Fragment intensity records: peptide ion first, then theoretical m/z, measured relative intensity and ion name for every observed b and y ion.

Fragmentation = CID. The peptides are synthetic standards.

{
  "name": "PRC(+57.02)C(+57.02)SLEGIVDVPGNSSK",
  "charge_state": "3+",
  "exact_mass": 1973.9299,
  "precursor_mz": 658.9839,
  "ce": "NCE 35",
  "msms": {"218.114": [1, "y4²⁺"], "234.145": [1, "y2"], "254.161": [3, "b2"], "295.151": [3, "y6²⁺"], "321.177": [2, "y3"], "331.131": [2, "b5²⁺"], "344.685": [1, "y7²⁺"], "387.673": [2, "b6²⁺"], "402.198": [2, "y8²⁺"], "414.192": [2, "b3"], "435.220": [2, "y4"], "451.733": [16, "y9²⁺"], "452.194": [16, "b7²⁺"], "480.705": [27, "b8²⁺"], "492.241": [4, "y5"], "508.275": [4, "y10²⁺"], "536.785": [4, "y11²⁺"], "537.247": [72, "b9²⁺"], "574.222": [4, "b4"], "586.781": [51, "b10²⁺"], "589.294": [100, "y6"], "601.307": [5, "y12²⁺"], "644.295": [70, "b11²⁺"], "688.362": [19, "y7"], "693.829": [59, "b12²⁺"], "701.365": [2, "y14²⁺"], "742.355": [5, "b13²⁺"], "770.866": [3, "b14²⁺"], "774.339": [9, "b6"], "781.380": [2, "y15²⁺"], "803.389": [68, "y8"], "827.887": [2, "b15²⁺"], "861.395": [1, "y16²⁺"], "871.403": [7, "b16²⁺"], "902.458": [54, "y9"], "903.381": [26, "b7"], "914.919": [10, "b17²⁺"], "939.446": [2, "y17²⁺"], "960.403": [10, "b8"], "1015.542": [2, "y10"], "1072.563": [5, "y11"], "1073.487": [12, "b9"], "1172.555": [1, "b10"], "1201.606": [1, "y12"], "1287.582": [1, "b11"], "1314.690": [1, "y13"], "1386.650": [1, "b12"]}
}

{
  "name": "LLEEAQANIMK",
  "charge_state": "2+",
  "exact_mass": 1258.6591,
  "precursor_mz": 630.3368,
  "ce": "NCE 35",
  "msms": {"227.175": [22, "b2"], "278.153": [16, "y2"], "352.692": [1, "y6²⁺"], "356.218": [11, "b3"], "388.210": [2, "y7²⁺"], "391.237": [13, "y3"], "452.731": [1, "y8²⁺"], "485.261": [15, "b4"], "505.280": [35, "y4"], "517.253": [24, "y9²⁺"], "556.298": [19, "b5"], "573.795": [15, "y10²⁺"], "576.317": [40, "y5"], "684.356": [18, "b6"], "704.376": [46, "y6"], "755.393": [20, "b7"], "775.413": [42, "y7"], "869.436": [9, "b8"], "904.456": [45, "y8"], "982.520": [23, "b9"], "1033.498": [100, "y9"], "1113.561": [18, "b10"], "1146.582": [2, "y10"]}
}

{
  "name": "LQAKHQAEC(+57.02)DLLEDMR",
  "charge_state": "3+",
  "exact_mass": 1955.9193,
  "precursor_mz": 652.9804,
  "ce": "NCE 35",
  "msms": {"211.097": [1, "y3²⁺"], "221.145": [1, "b4²⁺"], "242.150": [6, "b2"], "275.618": [1, "y4²⁺"], "306.159": [42, "y2"], "313.187": [1, "b3"], "332.160": [1, "y5²⁺"], "353.703": [2, "b6²⁺"], "389.222": [5, "b7²⁺"], "421.186": [6, "y3"], "441.282": [1, "b4"], "446.216": [1, "y7²⁺"], "453.743": [9, "b8²⁺"], "526.231": [3, "y8²⁺"], "533.759": [13, "b9²⁺"], "550.229": [13, "y4"], "578.341": [5, "b5"], "590.752": [4, "y9²⁺"], "591.272": [20, "b10²⁺"], "626.271": [5, "y10²⁺"], "647.814": [3, "b11²⁺"], "663.313": [18, "y5"], "690.300": [6, "y11²⁺"], "704.356": [22, "b12²⁺"], "706.399": [3, "b6"], "758.830": [9, "y12²⁺"], "768.877": [6, "b13²⁺"], "776.397": [10, "y6"], "777.437": [7, "b7"], "822.877": [7, "y13²⁺"], "826.391": [100, "b14²⁺"], "858.396": [47, "y14²⁺"], "891.424": [15, "y7"], "906.479": [6, "b8"], "922.425": [4, "y15²⁺"], "1051.455": [8, "y8"], "1066.510": [4, "b9"], "1180.497": [4, "y9"], "1181.537": [2, "b10"], "1251.534": [1, "y10"], "1294.621": [1, "b11"], "1379.593": [1, "y11"], "1407.705": [1, "b12"]}
}

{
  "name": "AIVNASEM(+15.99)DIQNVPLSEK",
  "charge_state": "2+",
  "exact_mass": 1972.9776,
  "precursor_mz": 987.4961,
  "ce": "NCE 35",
  "msms": {"276.155": [1, "y2"], "284.197": [1, "b3"], "363.187": [6, "y3"], "398.240": [1, "b4"], "469.277": [2, "b5"], "476.271": [1, "y4"], "514.293": [1, "y9²⁺"], "556.309": [2, "b6"], "573.324": [100, "y5"], "645.324": [1, "y11²⁺"], "672.393": [9, "y6"], "685.352": [1, "b7"], "709.845": [1, "y12²⁺"], "753.361": [1, "y13²⁺"], "786.436": [10, "y7"], "832.387": [2, "b8"], "845.901": [4, "y15²⁺"], "895.435": [4, "y16²⁺"], "914.494": [15, "y8"], "947.414": [6, "b9"], "1027.578": [3, "y9"], "1060.498": [8, "b10"], "1142.605": [4, "y10"], "1188.557": [5, "b11"], "1289.641": [4, "y11"], "1302.599": [6, "b12"], "1401.668": [67, "b13"], "1418.683": [3, "y12"], "1498.721": [1, "b14"], "1505.715": [6, "y13"], "1576.752": [2, "y14"], "1611.805": [3, "b15"], "1690.795": [1, "y15"], "1698.837": [1, "b16"], "1789.864": [1, "y16"], "1827.879": [1, "b17"]}
}

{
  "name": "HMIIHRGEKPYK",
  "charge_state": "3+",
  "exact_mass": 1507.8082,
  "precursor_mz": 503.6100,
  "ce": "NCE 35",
  "msms": {"147.113": [2, "y1"], "204.118": [1, "y3²⁺"], "248.141": [2, "b4²⁺"], "268.166": [2, "y4²⁺"], "269.107": [38, "b2"], "310.176": [3, "y2"], "361.198": [2, "y6²⁺"], "382.191": [11, "b3"], "407.229": [16, "y3"], "423.232": [11, "b7²⁺"], "439.248": [8, "y7²⁺"], "487.753": [70, "b8²⁺"], "495.275": [42, "b4"], "535.324": [15, "y4"], "564.320": [21, "y9²⁺"], "620.862": [100, "y10²⁺"], "632.334": [13, "b5"], "664.366": [3, "y5"], "681.859": [32, "b11²⁺"], "686.382": [86, "y11²⁺"], "721.388": [8, "y6"], "788.435": [1, "b6"], "877.489": [1, "y7"], "974.499": [3, "b8"], "1102.594": [2, "b9"]}
}

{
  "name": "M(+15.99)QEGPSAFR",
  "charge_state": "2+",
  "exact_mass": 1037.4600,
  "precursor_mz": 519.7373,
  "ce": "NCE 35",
  "msms": {"175.119": [6, "y1"], "276.101": [34, "b2"], "289.158": [1, "y5²⁺"], "317.669": [1, "y6²⁺"], "322.187": [25, "y2"], "382.190": [1, "y7²⁺"], "393.224": [14, "y3"], "405.144": [41, "b3"], "446.220": [1, "y8²⁺"], "462.165": [28, "b4"], "480.257": [3, "y4"], "559.218": [8, "b5"], "577.309": [32, "y5"], "634.331": [100, "y6"], "646.250": [3, "b6"], "717.287": [5, "b7"], "763.373": [77, "y7"], "864.356": [4, "b8"], "891.432": [4, "y8"]}
}

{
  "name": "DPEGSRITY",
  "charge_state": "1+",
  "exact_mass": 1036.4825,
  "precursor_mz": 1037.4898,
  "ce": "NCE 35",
  "msms": {"342.130": [1, "b3"], "396.213": [1, "y3"], "399.151": [1, "b4"], "486.183": [1, "b5"], "552.314": [1, "y4"], "639.346": [1, "y5"], "642.284": [1, "b6"], "696.367": [8, "y6"], "755.368": [1, "b7"], "825.410": [2, "y7"], "856.416": [1, "b8"], "922.463": [100, "y8"]}
}